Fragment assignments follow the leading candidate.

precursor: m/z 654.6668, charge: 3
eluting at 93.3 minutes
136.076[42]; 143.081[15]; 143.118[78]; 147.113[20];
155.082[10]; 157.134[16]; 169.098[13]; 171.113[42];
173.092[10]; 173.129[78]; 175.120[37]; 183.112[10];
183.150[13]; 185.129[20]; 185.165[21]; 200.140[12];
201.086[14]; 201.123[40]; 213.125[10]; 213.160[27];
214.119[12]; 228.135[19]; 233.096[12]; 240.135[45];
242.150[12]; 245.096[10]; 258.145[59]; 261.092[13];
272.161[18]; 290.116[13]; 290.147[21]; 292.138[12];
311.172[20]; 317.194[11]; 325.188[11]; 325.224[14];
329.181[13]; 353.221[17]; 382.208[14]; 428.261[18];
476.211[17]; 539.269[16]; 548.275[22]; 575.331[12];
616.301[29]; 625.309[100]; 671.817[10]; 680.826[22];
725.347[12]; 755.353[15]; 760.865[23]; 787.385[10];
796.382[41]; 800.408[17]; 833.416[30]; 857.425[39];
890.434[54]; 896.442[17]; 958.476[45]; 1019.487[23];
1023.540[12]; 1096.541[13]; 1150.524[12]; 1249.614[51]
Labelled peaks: 175.120 -> y1 | 317.194 -> y3 | 800.408 -> y7 | 857.425 -> y8 | 958.476 -> y9 | 548.275 -> y10++ | 1249.614 -> y12 | 625.309 -> y12++ | 725.347 -> y14++ | 760.865 -> y15++ | 796.382 -> y16++ | 896.442 -> y18++ | 171.113 -> b2 | 258.145 -> b3 | 539.269 -> y10-H2O++ | 616.301 -> y12-H2O++ | 680.826 -> y13-H2O++ | 787.385 -> y16-H2O++ | 240.135 -> b3-H2O | 353.221 -> b4-H2O | 143.118 -> a2 | 143.081 -> AA internal | 155.082 -> PG internal | 157.134 -> IA-CO internal | 169.098 -> PA internal | 173.092 -> AE-CO internal | 173.129 -> IS-CO internal | 183.112 -> IS-H2O internal | 185.129 -> IA internal | 201.086 -> AE internal | 201.123 -> IS internal | 214.119 -> AAA internal | 272.161 -> SIA internal
Peptide call: GISIAAAEPGHTGPAWEAAR (confidence 99%)
Modifications: none; Formula: C86H132N26O27; Explained intensity: 65%; Source protein: Spartin (Spart, Q8R1X6); Position in protein: 56-75; Protein's organism: Mus musculus; Measured neutral mass: 1960.979 Da

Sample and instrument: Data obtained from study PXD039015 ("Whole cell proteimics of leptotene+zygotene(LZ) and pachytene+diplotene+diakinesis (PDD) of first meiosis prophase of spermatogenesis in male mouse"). The sample was taken from Mus musculus. The protein sample was treated with trypsin for digestion. Setup: Q Exactive Plus, HCD.